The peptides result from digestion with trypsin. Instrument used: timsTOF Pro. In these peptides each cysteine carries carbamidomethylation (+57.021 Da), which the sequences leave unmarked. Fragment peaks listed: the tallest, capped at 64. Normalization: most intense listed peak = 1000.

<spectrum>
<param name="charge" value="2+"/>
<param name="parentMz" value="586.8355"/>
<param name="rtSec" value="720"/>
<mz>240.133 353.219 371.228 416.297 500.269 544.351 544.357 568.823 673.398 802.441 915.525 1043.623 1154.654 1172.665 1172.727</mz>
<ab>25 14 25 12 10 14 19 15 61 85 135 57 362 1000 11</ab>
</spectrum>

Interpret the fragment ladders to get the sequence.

The precursor at m/z 586.8355, charge 2+, has a neutral mass of 1171.656 Da.

y ladder, starting at 19.018 for water plus a proton, read from the C-terminus:
y? 416.297: +397.279 = an open gap
y? 544.357: +128.060 = Q
y? 673.398: +129.041 = E
y? 802.441: +129.043 = E
y? 915.525: +113.084 = L/I
y? 1043.623: +128.098 = K
From the final y ion to the whole peptide (MH+): 129.04 = E

The b ladder begins at 1.007 (a proton) and is read from the N-terminus:
b? 371.228: +370.221 = an open gap
b? 500.269: +129.041 = E

These singly charged ions give only part of the sequence: EKLEEQ[397.279 Da]. L = Leu or Ile.

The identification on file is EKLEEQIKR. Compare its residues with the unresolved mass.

IKR accounts for the 397.279 gap (calc. 397.280).
Calculated mass 1171.656 Da; observed 1171.656 Da.

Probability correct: 99%
Peak identities: y3 416.297; y4 544.357; y5 673.398; y6 802.441; y7 915.525; y8 1043.623; b3 371.228; b4 500.269; b2-H2O 240.133; b3-H2O 353.219; prec 1172.665